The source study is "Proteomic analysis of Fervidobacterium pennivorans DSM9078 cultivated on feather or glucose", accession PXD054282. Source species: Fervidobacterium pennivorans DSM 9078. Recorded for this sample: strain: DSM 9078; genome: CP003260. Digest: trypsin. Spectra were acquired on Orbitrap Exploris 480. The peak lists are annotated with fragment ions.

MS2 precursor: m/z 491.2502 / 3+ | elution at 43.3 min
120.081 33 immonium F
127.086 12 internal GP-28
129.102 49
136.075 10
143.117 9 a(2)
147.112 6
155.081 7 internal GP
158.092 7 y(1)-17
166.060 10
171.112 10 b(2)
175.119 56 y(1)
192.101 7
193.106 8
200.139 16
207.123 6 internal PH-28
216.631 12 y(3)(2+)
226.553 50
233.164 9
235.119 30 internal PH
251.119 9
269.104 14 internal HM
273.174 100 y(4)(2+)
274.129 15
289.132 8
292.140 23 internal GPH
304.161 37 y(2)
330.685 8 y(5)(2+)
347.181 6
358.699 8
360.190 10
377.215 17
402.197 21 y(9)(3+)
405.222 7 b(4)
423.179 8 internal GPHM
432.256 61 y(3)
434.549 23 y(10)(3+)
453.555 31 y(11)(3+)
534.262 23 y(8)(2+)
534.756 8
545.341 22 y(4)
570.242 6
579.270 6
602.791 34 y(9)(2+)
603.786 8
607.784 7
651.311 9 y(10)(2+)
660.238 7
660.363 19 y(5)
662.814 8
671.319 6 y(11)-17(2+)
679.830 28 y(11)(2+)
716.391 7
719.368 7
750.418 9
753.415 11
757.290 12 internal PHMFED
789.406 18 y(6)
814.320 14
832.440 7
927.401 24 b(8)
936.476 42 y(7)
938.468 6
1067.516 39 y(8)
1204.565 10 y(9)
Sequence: IGPHMFEDLKER
Probability correct: 99%
Modifications: none; Theoretical neutral mass: 1470.7289 Da; Precursor error: -0.1 ppm; Explained intensity: 70%; Backbone bonds with an ion: 11 of 11; Source protein: Dinitrogenase iron-molybdenum cofactor biosynthesis domain-containing protein (Ferpe_1872, H9UEH8); Organism: Fervidobacterium pennivorans; Observed mass: 1470.729 Da; Stretches of unproven order: none